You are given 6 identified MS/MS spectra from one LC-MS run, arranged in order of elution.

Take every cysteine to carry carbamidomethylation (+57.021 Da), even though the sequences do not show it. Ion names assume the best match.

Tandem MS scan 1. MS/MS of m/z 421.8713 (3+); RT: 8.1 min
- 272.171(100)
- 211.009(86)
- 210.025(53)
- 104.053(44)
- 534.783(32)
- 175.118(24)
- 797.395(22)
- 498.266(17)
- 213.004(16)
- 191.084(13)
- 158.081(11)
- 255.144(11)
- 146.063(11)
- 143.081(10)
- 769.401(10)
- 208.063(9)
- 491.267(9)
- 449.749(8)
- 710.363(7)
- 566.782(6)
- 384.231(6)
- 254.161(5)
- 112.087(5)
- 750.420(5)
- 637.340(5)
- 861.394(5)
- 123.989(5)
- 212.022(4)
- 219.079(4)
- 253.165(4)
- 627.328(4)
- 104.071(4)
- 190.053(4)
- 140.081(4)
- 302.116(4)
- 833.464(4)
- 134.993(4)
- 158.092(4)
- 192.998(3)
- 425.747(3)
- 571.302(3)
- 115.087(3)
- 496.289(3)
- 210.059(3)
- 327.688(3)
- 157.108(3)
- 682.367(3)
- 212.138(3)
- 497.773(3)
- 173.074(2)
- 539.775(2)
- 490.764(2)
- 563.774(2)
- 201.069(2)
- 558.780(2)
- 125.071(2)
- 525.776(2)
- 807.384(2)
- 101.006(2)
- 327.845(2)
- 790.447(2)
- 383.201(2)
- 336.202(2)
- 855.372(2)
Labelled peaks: 175.118 is y1, 272.171 is y2, 498.266 is y4, 327.688 is y5++, 384.231 is y6++, 449.749 is y7++, 566.782 is y9++, 219.079 is b2, 157.108 is y1-H2O, 158.092 is y1-NH3, 254.161 is y2-H2O, 255.144 is y2-NH3, 383.201 is y3-H2O, 637.340 is y5-NH3, 750.420 is y6-NH3, 534.783 is y9-CH4SO++, 201.069 is b2-H2O, 302.116 is b3-CH4SO, 191.084 is a2, 496.289 is int(IRPE), 104.053 is imm M, 112.087 is imm R-NH3
Assignment: MSM(ox)MIRPEPR, fairly high

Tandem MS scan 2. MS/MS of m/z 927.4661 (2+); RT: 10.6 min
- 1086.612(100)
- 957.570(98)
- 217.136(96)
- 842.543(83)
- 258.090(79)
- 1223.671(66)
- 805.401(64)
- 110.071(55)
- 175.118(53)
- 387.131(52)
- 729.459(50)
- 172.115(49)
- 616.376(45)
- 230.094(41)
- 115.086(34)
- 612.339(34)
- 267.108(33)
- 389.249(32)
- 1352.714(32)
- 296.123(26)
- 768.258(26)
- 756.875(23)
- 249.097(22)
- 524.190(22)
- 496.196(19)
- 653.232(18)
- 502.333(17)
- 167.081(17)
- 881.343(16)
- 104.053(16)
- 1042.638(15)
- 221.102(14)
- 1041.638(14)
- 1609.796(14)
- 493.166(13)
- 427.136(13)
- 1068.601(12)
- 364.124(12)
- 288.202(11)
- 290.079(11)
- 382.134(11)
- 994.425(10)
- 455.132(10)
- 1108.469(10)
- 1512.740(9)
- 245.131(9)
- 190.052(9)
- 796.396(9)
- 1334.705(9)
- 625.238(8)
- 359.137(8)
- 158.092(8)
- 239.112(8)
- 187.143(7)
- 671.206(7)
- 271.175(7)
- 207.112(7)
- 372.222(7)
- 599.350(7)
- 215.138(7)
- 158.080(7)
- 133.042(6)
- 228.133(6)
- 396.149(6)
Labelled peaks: 175.118 is y1, 288.202 is y2, 389.249 is y3, 502.333 is y4, 616.376 is y5, 729.459 is y6, 842.543 is y7, 957.570 is y8, 1086.612 is y9, 1223.671 is y10, 612.339 is y10++, 1352.714 is y11, 1512.740 is y12, 756.875 is y12++, 1609.796 is y13, 805.401 is y13++, 245.131 is b2, 158.092 is y1-NH3, 271.175 is y2-NH3, 372.222 is y3-NH3, 599.350 is y5-NH3, 1068.601 is y9-H2O, 1334.705 is y11-H2O, 796.396 is y13-H2O++, 217.136 is a2, 187.143 is int(IT-CO), 215.138 is int(IT), 228.133 is int(LN), 230.094 is int(PC-CO), 239.112 is int(EH-CO), 249.097 is int(EH-H2O), 258.090 is int(PC), 267.108 is int(EH), 290.079 is int(CE), 364.124 is int(HED-H2O), 382.134 is int(HED), 387.131 is int(PCE), 396.149 is int(EHE), 427.136 is int(CEH), 524.190 is int(PCEH), 653.232 is int(PCEHE), 768.258 is int(PCEHED), 104.053 is imm M, 110.071 is imm H, 133.042 is imm C(cam)
Assignment: MIPCEHEDLLNITLR, high

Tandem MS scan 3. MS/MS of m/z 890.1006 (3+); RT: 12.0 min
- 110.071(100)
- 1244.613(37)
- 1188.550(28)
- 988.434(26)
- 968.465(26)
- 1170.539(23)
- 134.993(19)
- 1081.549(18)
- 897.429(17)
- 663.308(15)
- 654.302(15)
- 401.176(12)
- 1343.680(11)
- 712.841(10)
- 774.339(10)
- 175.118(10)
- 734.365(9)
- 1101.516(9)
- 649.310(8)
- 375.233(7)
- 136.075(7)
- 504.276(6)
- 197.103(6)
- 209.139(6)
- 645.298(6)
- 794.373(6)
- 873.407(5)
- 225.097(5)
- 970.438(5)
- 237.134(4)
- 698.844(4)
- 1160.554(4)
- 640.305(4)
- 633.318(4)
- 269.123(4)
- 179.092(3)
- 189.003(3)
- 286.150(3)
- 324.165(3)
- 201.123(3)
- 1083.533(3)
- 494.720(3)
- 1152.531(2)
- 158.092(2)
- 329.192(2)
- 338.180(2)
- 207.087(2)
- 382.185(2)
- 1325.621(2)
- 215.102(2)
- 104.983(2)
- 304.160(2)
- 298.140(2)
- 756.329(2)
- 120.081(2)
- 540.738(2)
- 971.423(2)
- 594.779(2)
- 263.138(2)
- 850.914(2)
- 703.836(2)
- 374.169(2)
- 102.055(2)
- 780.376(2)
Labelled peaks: 175.118 is y1, 375.233 is y3, 504.276 is y4, 633.318 is y5, 734.365 is y6, 897.429 is y7, 968.465 is y8, 1081.549 is y9, 1244.613 is y10, 1343.680 is y11, 286.150 is b2, 401.176 is b3, 645.298 is b5, 774.339 is b6, 873.407 is b7, 988.434 is b8, 494.720 is b8++, 1101.516 is b9, 1188.550 is b10, 594.779 is b10++, 663.308 is b11++, 712.841 is b12++, 794.373 is b13++, 850.914 is b14++, 158.092 is y1-NH3, 269.123 is b2-NH3, 756.329 is b6-H2O, 1170.539 is b10-H2O, 654.302 is b11-H2O++, 703.836 is b12-H2O++, 102.055 is a1, 1160.554 is a10, 197.103 is int(SH-CO), 201.123 is int(LS), 207.087 is int(SH-H2O), 209.139 is int(HV-CO), 215.102 is int(VD), 225.097 is int(SH), 237.134 is int(HV), 263.138 is int(VY), 324.165 is int(SHV), 338.180 is int(LSH), 374.169 is int(PFE), 110.071 is imm H, 120.081 is imm F, 136.075 is imm Y
Assignment: ERDPFEVDLSHVYLAYTEESLR, high

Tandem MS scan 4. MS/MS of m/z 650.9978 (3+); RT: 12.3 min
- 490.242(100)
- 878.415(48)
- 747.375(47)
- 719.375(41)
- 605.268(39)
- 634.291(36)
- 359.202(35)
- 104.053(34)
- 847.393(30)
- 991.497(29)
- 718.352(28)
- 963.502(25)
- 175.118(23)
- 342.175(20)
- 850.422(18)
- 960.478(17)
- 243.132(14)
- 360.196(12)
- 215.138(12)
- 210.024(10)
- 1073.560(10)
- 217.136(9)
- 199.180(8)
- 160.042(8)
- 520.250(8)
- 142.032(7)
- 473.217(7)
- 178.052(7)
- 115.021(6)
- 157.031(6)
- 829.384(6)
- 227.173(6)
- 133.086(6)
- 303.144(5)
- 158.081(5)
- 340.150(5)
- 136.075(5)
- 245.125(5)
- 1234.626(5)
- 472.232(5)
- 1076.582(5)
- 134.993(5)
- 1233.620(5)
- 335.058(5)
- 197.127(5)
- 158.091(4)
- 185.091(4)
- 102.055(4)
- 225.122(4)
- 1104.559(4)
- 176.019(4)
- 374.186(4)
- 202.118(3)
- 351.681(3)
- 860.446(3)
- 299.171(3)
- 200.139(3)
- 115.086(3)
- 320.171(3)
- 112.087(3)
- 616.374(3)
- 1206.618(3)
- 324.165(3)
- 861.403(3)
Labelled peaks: 175.118 is y1, 359.202 is y3, 490.242 is y4, 605.268 is y5, 718.352 is y6, 847.393 is y7, 960.478 is y8, 1073.560 is y9, 320.171 is b2, 520.250 is b4, 634.291 is b5, 747.375 is b6, 878.415 is b7, 991.497 is b8, 1233.620 is b10, 158.091 is y1-NH3, 245.125 is y2-NH3, 342.175 is y3-NH3, 472.232 is y4-H2O, 473.217 is y4-NH3, 829.384 is y7-H2O, 850.422 is a7, 963.502 is a8, 185.091 is int(PS), 199.180 is int(LL-CO), 215.138 is int(LE-CO), 225.122 is int(LE-H2O), 227.173 is int(LL), 243.132 is int(LE), 102.055 is imm E, 104.053 is imm M, 112.087 is imm R-NH3, 136.075 is imm Y, 1234.626 is b10 isotope
Assignment: YRAENIMLLELDMPSR, high

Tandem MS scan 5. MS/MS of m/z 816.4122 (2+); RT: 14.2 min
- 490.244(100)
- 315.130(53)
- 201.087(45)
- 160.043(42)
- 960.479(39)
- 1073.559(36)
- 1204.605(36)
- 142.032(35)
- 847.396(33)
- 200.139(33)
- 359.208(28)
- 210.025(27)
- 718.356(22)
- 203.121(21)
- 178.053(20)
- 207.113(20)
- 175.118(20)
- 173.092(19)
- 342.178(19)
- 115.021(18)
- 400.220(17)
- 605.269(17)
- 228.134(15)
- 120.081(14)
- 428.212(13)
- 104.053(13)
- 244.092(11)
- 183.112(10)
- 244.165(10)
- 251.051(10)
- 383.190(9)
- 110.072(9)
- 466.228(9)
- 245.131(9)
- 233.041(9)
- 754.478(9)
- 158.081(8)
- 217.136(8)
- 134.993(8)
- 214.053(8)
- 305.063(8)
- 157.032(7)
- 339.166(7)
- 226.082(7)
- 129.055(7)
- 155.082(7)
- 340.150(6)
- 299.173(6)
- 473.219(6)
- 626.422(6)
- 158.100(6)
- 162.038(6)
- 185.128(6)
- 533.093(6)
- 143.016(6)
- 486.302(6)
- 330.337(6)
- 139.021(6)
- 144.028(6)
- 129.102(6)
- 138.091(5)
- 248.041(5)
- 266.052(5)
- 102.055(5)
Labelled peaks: 175.118 is y1, 490.244 is y4, 605.269 is y5, 718.356 is y6, 847.396 is y7, 960.479 is y8, 1073.559 is y9, 1204.605 is y10, 201.087 is b2, 315.130 is b3, 428.212 is b4, 342.178 is y3-NH3, 473.219 is y4-NH3, 173.092 is a2, 400.220 is a4, 200.139 is int(NI-CO), 217.136 is int(IM-CO), 226.082 is int(EN-H2O), 228.134 is int(NI), 244.092 is int(EN), 245.131 is int(IM), 102.055 is imm E, 104.053 is imm M
Assignment: AENIMLLELDMPSR, high

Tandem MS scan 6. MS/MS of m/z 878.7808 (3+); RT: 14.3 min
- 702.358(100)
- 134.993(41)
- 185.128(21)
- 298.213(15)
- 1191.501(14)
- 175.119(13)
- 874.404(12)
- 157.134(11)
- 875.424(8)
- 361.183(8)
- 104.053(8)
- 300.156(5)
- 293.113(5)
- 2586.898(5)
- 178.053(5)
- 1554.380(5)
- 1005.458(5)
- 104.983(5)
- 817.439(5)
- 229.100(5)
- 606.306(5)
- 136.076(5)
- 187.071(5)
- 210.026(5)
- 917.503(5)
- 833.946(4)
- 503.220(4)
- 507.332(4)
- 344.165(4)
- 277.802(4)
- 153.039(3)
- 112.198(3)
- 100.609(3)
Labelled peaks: 175.119 is y1, 361.183 is y3, 702.358 is y6, 874.404 is y8, 1005.458 is y9, 503.220 is y9++, 1191.501 is y11, 185.128 is b2, 298.213 is b3, 817.439 is b7, 507.332 is b5-H2O, 157.134 is a2, 187.071 is int(GE), 229.100 is int(PM), 293.113 is int(YE), 300.156 is int(VEA), 104.053 is imm M, 136.076 is imm Y
Assignment: ALIVQYEVEATILGEMGDPMLGER, fairly high

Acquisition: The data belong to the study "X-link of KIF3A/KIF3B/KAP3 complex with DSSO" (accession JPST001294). Species of origin: Mus musculus. The sample: material: purified KIF3A/KIF3B/KAP3 protein complex; treatment: cross-linked with DSSO. The sample was digested using trypsin. Instrument and fragmentation method: Q Exactive, HCD.